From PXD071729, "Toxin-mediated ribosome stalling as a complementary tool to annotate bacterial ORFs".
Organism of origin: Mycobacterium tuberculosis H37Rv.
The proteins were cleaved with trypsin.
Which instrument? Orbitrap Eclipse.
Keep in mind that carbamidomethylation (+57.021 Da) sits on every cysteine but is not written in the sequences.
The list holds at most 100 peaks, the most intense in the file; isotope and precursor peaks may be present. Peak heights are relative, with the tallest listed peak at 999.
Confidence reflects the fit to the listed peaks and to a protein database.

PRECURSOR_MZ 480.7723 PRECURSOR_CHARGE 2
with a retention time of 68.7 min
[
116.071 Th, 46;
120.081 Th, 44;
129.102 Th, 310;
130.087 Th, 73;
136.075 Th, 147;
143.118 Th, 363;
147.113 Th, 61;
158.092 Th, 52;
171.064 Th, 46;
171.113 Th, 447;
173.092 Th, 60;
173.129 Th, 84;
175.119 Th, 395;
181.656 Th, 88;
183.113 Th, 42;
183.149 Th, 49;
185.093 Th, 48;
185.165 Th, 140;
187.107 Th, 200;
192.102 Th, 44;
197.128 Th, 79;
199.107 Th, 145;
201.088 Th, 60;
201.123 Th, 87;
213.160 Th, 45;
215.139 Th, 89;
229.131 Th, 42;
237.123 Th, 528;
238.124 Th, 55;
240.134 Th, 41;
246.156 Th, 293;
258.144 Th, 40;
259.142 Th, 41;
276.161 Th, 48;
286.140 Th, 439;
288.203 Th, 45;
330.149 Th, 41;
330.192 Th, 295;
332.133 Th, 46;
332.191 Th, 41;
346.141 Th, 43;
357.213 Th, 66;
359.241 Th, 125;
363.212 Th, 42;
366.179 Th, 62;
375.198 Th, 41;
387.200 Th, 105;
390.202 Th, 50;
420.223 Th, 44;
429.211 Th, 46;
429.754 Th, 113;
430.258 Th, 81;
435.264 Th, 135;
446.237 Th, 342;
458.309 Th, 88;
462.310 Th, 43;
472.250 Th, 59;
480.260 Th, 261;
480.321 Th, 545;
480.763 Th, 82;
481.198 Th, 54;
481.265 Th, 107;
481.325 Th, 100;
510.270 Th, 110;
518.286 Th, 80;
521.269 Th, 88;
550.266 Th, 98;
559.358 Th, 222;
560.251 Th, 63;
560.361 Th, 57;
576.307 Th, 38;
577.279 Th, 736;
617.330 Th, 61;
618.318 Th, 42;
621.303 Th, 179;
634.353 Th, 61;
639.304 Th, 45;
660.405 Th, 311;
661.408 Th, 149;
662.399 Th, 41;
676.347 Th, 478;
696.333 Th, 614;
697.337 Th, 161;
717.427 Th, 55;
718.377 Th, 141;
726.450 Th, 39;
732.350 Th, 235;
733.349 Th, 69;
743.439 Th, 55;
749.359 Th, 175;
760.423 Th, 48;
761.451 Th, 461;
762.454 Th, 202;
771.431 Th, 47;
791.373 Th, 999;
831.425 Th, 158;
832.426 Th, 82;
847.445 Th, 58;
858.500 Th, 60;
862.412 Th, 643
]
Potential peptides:
1. ISTDIVNAK [good]
Precursor error: +1.3 ppm; Intensity explained: 8%; Bonds covered: 5 of 8; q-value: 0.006; Protein: Probable PhiRv1 integrase (Rv1586c, O06604); Protein's organism: Mycobacterium tuberculosis; Stretches of unproven order: D4-V6, N7-A8
Peak labels: 147.113 y1 +K, 332.191 y3 +NA, 330.192 y6^2 +DIV, 760.423 y7 +T, 847.445 y8 +S, 201.123 b2 +IS, 129.102 y1-18, 130.087 y1-17, 183.113 b2-18, 173.129 a2, 472.250 precursor-17^2
Likely co-fragmented peptide: VADVMAEAR/2 at m/z 481.24, with 171.113 b2, 175.119 y1, 246.156 y2, 286.140 b3, 375.198 y3, 446.237 y4, 577.279 y5, 676.347 y6, 791.373 y7, 862.412 y8